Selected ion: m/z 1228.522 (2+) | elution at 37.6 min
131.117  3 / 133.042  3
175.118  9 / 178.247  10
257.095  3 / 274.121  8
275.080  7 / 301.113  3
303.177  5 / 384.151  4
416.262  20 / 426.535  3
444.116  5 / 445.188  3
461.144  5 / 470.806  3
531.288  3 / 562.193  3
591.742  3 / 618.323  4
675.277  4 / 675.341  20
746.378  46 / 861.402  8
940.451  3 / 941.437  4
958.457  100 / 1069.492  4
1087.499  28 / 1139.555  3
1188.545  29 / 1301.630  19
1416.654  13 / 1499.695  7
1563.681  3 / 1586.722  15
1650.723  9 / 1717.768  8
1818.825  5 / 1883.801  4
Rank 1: IC(+57.02)NGETMSM(+15.99)DLTEPDAGSDLQR [98%]
PTMs: carbamidomethylation on C2 and oxidation on M9
Molecular formula: C96H158N28O41S3
Monoisotopic mass: 2455.0301 Da
Cleavages seen: 18 of 21
Ion assignments: 958.46 (y9+), 746.38 (y7+), 1188.55 (y11+), 1087.50 (y10+), 675.34 (y6+), 416.26 (y3+), 1301.63 (y12+), 1586.72 (y15-CH4SO+), 1416.65 (y13+), 175.12 (y1+), 1650.72 (y15+), 274.12 (b2+), 861.40 (y8+), 1717.77 (y16-CH4SO+), 275.08 (int(C(+57.02)N)), 1499.70 (y14-CH4SO+), 461.14 (int(C(+57.02)NGE)), 1818.83 (y17-CH4SO+), 303.18 (y2+), 1069.49 (y10-H2O+), 675.28 (b6+), 941.44 (y9-NH3+), 618.32 (y5+), 940.45 (y9-H2O+), 445.19 (b4+), 1563.68 (y14+), 531.29 (y4+), 133.04 (immonium C(cam)), 301.11 (int(NGE))

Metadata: The biological material was derived from Prevotella intermedia ATCC 25611 = DSM 20706. Recorded for this sample: strain: ATCC 25611. The protease used was trypsin. Recorded on Orbitrap Fusion Lumos.